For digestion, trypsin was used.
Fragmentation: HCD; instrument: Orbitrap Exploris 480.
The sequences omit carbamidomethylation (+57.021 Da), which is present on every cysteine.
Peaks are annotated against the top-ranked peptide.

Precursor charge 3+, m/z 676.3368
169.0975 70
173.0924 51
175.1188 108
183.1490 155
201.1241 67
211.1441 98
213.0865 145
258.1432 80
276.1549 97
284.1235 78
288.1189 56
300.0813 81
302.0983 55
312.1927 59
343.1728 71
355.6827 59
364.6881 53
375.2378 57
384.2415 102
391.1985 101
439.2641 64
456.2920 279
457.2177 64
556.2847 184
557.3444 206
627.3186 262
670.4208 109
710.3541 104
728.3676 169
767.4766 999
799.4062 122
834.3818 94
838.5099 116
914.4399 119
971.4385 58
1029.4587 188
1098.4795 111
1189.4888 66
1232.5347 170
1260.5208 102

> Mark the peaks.
175.1188: y1, 456.2920: y4, 557.3444: y5, 670.4208: y6, 767.4766: y7, 384.2415: y7++, 838.5099: y8, 343.1728: b3, 457.2177: b4, 556.2847: b5, 627.3186: b6, 728.3676: b7, 364.6881: b7++, 799.4062: b8, 914.4399: b9, 1029.4587: b10, 1189.4888: b11, 1260.5208: b12, 439.2641: y4-NH3, 375.2378: y7-H2O++, 710.3541: b7-H2O, 355.6827: b7-H2O++, 391.1985: b8-H2O++, 1232.5347: a12, 169.0975: int. AP, 173.0924: int. AT, 183.1490: int. PL-CO, 211.1441: int. PL, 288.1189: int. TAD, 302.0983: int. ADD, 312.1927: int. PLT

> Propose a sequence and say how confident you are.
RADNVATADDCAPLTPALR, 99%